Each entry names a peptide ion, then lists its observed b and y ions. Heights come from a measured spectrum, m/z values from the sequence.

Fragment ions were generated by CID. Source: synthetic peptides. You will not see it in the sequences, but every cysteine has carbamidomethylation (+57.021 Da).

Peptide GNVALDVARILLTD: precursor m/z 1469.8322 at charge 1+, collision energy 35
669.357	1	b7
730.446	1	y6
740.394	1	b8
801.483	3	y7
896.495	13	b9
900.551	100	y8
1009.579	3	b10
1015.578	9	y9
1122.663	6	b11
1128.662	2	y10
1199.699	6	y11
1235.747	10	b12
1298.768	8	y12
1336.795	44	b13
1412.811	3	y13

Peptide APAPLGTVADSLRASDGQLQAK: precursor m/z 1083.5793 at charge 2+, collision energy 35
346.208	2	y3
450.271	5	b5
459.293	5	y4
507.293	1	b6
587.351	1	y5
593.831	2	y11²⁺
608.340	3	b7
625.349	1	b13²⁺
637.347	2	y12²⁺
644.373	54	y6
660.867	2	b14²⁺
694.860	1	y13²⁺
707.409	7	b8
730.379	2	y14²⁺
759.400	4	y7
761.897	2	b16²⁺
778.446	3	b9
779.913	3	y15²⁺
790.407	3	b17²⁺
830.437	3	y16²⁺
846.432	8	y8
854.437	5	b18²⁺
858.947	5	y17²⁺
893.473	25	b10
910.979	4	b19²⁺
915.489	4	y18²⁺
917.469	9	y9
964.016	100	y19²⁺
975.008	14	b20²⁺
980.505	2	b11
999.534	48	y20²⁺
1010.527	19	b21²⁺
1048.061	7	y21²⁺
1073.570	6	y10
1093.589	1	b12
1186.654	6	y11
1249.690	8	b13
1273.686	44	y12
1320.727	7	b14
1388.713	7	y13
1407.759	5	b15
1459.750	16	y14
1522.786	64	b16
1558.818	6	y15
1579.807	2	b17
1659.866	3	y16
1707.866	4	b18
1716.887	4	y17
1820.950	5	b19
1927.024	1	y19
1949.009	1	b20
1998.061	1	y20

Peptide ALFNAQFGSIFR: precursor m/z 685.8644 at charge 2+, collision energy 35
322.187	26	y2
332.197	6	b3
435.271	16	y3
446.240	7	b4
517.277	26	b5
520.270	3	y9²⁺
522.303	26	y4
579.325	77	y5
593.804	100	y10²⁺
645.336	24	b6
650.346	5	y11²⁺
726.393	78	y6
792.404	24	b7
849.425	12	b8
854.452	67	y7
925.489	32	y8
936.457	7	b9
1039.532	43	y9
1049.542	13	b10
1186.600	14	y10
1196.610	10	b11

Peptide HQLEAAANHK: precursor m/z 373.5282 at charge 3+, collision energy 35
147.113	16	y1
199.611	3	y3²⁺
235.130	22	y4²⁺
254.629	16	b4²⁺
266.125	31	b2
270.648	44	y5²⁺
284.172	12	y2
290.148	19	b5²⁺
306.167	75	y6²⁺
325.666	12	b6²⁺
361.185	100	b7²⁺
379.209	25	b3
398.215	31	y3
418.206	6	b8²⁺
427.230	22	y8²⁺
469.252	72	y4
486.736	19	b9²⁺
491.259	25	y9²⁺
508.251	75	b4
540.289	50	y5
579.289	62	b5
611.326	34	y6
650.326	19	b6
721.363	3	b7

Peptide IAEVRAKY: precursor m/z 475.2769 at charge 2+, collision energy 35
182.081	18	y1
185.128	46	b2
310.176	5	y2
314.171	15	b3
318.695	7	y5²⁺
381.213	6	y3
383.216	59	y6²⁺
384.740	47	b7²⁺
413.239	3	b4
418.735	94	y7²⁺
537.314	19	y4
569.341	10	b5
636.383	48	y5
640.378	9	b6
765.425	100	y6
768.473	31	b7
836.462	41	y7

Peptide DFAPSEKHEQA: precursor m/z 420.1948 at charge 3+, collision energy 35
218.114	4	y2
263.103	17	b2
306.659	2	y5²⁺
334.140	7	b3
371.180	1	y6²⁺
388.185	4	b7²⁺
463.222	95	y8²⁺
484.215	4	y4
498.741	100	y9²⁺
521.235	4	b9²⁺
572.275	15	y10²⁺
585.265	11	b10²⁺
612.310	2	y5

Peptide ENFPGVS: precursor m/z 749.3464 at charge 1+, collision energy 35
359.193	100	y4
391.161	3	b3
506.261	25	y5
545.235	6	b5
644.304	80	b6